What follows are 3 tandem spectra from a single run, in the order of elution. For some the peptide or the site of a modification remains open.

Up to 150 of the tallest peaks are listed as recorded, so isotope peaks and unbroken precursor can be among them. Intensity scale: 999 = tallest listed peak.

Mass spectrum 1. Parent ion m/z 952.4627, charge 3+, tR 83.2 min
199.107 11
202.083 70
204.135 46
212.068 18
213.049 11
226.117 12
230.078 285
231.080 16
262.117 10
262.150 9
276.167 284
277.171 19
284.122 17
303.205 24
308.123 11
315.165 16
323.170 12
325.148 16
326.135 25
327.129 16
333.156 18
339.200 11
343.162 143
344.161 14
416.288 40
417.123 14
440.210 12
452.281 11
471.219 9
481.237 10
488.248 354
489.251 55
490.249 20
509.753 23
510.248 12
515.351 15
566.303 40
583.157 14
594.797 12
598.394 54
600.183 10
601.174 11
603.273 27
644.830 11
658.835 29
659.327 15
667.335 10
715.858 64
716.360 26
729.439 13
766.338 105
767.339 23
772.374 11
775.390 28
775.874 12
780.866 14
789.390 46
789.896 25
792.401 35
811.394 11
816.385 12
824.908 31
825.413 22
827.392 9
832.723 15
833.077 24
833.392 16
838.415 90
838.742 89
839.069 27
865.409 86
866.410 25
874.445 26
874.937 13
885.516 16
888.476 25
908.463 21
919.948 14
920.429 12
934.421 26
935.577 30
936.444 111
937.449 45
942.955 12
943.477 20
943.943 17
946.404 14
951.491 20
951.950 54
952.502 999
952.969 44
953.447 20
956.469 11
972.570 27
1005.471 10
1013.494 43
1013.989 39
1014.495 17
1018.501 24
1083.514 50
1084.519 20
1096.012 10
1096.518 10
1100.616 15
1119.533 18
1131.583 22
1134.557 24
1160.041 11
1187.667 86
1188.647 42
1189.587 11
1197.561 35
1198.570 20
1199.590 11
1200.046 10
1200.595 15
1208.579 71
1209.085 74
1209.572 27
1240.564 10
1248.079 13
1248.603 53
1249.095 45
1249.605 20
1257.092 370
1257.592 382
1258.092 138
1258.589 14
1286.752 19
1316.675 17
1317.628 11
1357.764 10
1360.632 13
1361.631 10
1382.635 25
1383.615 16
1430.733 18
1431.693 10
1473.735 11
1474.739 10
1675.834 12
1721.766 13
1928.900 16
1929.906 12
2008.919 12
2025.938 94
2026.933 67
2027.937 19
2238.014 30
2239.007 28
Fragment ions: 276.167 y2 +TR, 488.248 y4 +PD, 603.273 y5 +D, 766.338 y6 +Y, 865.409 y7 +V, 936.444 y8 +A, 1083.514 y9 +F, 1197.561 y10 +N, 1382.635 y12 +GQ, 1208.579 y21^2, 230.078 b2 +ND, 343.162 b3 +I, 440.210 b4 +P, 908.463 b8, 1134.557 b10 +PE, 1473.735 b13 +PEL, 471.219 y4-NH3, 1199.590 y21-H2O^2, 1248.603 y22-NH3^2, 212.068 b2-H2O, 213.049 b2-NH3, 325.148 b3-H2O, 326.135 b3-NH3, 202.083 a2, 315.165 a3, 226.117 internal PQ, 262.117 internal NF, 323.170 internal PPQ, 333.156 internal NFA, 566.303 internal PPQSR, 231.080 b2 isotope, 277.171 y2 isotope, 489.251 y4 isotope, 767.339 y6 isotope, 866.410 y7 isotope, 937.449 y8 isotope, 1084.519 y9 isotope, 1198.570 y10 isotope, 1209.085 y21^2 isotope, 1249.095 y22-NH3^2 isotope, 1249.605 y22-NH3^2 2nd isotope, 1474.739 b13 isotope
Likeliest peptide: NDIPPQSRPEPELGQNFAVYDPDTR
Confidence: 99%
Formula: C124H187N35O43 | Observed mass: 2854.366 Da | Residues whose order the peaks leave open: N1-D2, P5-R8, P9-E10, P11-L13, G14-Q15, P22-D23, T24-R25

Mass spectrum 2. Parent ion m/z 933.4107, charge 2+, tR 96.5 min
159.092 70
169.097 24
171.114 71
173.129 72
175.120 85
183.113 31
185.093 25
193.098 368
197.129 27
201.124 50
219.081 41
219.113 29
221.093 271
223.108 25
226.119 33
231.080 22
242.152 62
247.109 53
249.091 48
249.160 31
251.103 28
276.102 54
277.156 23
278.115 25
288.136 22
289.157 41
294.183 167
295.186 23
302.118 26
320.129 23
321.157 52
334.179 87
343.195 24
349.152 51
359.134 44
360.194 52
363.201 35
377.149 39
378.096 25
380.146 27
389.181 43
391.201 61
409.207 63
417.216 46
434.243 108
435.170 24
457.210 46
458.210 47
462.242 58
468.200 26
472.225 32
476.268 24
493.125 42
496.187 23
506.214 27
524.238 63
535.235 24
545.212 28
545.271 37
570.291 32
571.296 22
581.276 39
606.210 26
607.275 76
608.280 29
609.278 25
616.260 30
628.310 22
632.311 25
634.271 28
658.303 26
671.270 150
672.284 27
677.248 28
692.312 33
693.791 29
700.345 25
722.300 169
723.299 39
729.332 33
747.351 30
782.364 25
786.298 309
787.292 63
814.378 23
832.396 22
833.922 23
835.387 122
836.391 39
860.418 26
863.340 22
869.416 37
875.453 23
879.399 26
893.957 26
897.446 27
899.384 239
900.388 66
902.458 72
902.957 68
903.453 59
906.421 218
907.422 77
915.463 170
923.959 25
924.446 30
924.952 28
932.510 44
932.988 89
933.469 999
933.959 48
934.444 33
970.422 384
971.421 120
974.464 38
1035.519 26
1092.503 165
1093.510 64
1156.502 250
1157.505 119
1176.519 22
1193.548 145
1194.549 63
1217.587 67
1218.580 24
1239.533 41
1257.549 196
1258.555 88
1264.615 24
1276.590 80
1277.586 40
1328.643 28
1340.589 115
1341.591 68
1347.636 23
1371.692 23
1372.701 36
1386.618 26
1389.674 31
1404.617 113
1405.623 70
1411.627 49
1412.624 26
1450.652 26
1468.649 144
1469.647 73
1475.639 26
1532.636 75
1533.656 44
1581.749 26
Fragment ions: 294.183 y2 +FK, 409.207 y3 +D, 524.238 y4 +D, 671.270 y5 +M[+15.9949], 786.298 y6 +D, 899.384 y7 +I, 970.422 y8 +A, 1156.502 y9 +W, 1257.549 y10 +T, 1475.639 y12 +AM[+15.9949], 1532.636 y13 +G, 221.093 b2 +GY, 334.179 b3 +L, 391.201 b4 +G, 462.242 b5 +A, 277.156 y2-NH3, 607.275 y5-CH4SO, 722.300 y6-CH4SO, 835.387 y7-CH4SO, 906.421 y8-CH4SO, 1092.503 y9-CH4SO, 1193.548 y10-CH4SO, 1239.533 y10-H2O, 1340.589 y11-CH4SO, 693.791 y11-H2O^2, 1411.627 y12-CH4SO, 1468.649 y13-CH4SO, 545.271 b6-CH4SO, 692.312 b7-H2O, 832.396 b8-CH4SO, 193.098 a2, 363.201 a4, 434.243 a5, 171.114 internal LG, 219.081 internal AM[+15.9949], 231.080 internal M[+15.9949]T-H2O, 242.152 internal LGA, 249.091 internal M[+15.9949]T, 276.102 internal GAM[+15.9949], 288.136 internal TW, 302.118 internal AM[+15.9949]T-H2O, 320.129 internal AM[+15.9949]T, 377.149 internal GAM[+15.9949]T, 378.096 internal DM[+15.9949]D, 435.170 internal M[+15.9949]TW, 493.125 internal DM[+15.9949]DD, 159.092 W immonium, 295.186 y2 isotope, 608.280 y5-CH4SO isotope, 723.299 y6-CH4SO isotope, 836.391 y7-CH4SO isotope, 900.388 y7 isotope, 907.422 y8-CH4SO isotope, 971.421 y8 isotope, 1093.510 y9-CH4SO isotope, 1157.505 y9 isotope, 1194.549 y10-CH4SO isotope, 1258.555 y10 isotope, 1341.591 y11-CH4SO isotope, 1412.624 y12-CH4SO isotope, 1469.647 y13-CH4SO isotope
Likeliest peptide: GYLGAM[+15.9949]TWAIDM[+15.9949]DDFK
Confidence: 99%
Formula: C83H120N18O27S2 | Observed mass: 1864.807 Da | Residues whose order the peaks leave open: G1-Y2, F15-K16

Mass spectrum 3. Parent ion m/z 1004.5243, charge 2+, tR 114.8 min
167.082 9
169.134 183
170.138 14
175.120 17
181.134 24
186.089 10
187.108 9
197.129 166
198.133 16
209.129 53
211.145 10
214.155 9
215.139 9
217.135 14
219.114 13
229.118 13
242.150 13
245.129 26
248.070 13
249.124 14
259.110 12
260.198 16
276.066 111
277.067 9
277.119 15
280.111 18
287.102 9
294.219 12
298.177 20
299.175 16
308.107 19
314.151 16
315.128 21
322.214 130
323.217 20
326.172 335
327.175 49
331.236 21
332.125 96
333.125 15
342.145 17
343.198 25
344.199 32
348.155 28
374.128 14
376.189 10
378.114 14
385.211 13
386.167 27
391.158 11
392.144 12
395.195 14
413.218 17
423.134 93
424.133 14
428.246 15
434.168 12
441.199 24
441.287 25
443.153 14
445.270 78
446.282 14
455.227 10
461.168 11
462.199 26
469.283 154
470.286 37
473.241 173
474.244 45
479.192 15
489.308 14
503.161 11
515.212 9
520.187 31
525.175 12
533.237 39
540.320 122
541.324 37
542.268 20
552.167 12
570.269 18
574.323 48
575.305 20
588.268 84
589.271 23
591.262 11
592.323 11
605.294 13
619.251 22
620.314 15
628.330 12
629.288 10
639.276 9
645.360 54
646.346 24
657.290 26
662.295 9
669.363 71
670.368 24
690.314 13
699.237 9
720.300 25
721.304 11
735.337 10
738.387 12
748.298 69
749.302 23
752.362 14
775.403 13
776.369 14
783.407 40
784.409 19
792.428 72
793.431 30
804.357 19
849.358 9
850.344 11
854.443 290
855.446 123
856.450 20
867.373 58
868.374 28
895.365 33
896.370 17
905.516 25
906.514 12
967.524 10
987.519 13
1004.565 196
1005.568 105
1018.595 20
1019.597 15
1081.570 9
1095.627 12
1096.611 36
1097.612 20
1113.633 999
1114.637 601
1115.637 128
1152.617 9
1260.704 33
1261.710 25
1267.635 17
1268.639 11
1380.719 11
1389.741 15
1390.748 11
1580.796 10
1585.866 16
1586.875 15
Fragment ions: 175.120 y1 +R, 1081.570 y9, 1152.617 y10 +A, 1267.635 y11 +D, 1380.719 y12 +I, 1580.796 y14 +AE, 187.108 b2 +SV, 428.246 b4 +IQ, 628.330 b6 +AE, 1268.639 y11 isotope
Likeliest peptide: SVIQAEIDAAAELIDFFR
Confidence: 60%
Other contenders: none of these [40%]
Observed mass: 2007.034 Da

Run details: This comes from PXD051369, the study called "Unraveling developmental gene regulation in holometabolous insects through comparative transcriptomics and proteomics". Species: Bombyx mori. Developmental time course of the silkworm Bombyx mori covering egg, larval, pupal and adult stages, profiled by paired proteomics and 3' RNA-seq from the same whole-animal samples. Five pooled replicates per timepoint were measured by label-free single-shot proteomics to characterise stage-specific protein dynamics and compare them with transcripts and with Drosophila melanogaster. Sample details: material: whole animal; time: pupa, day 3 post-pupation; stage: pupa. Digestion enzyme: trypsin. Fragmentation by HCD; spectra measured on Orbitrap Exploris 480.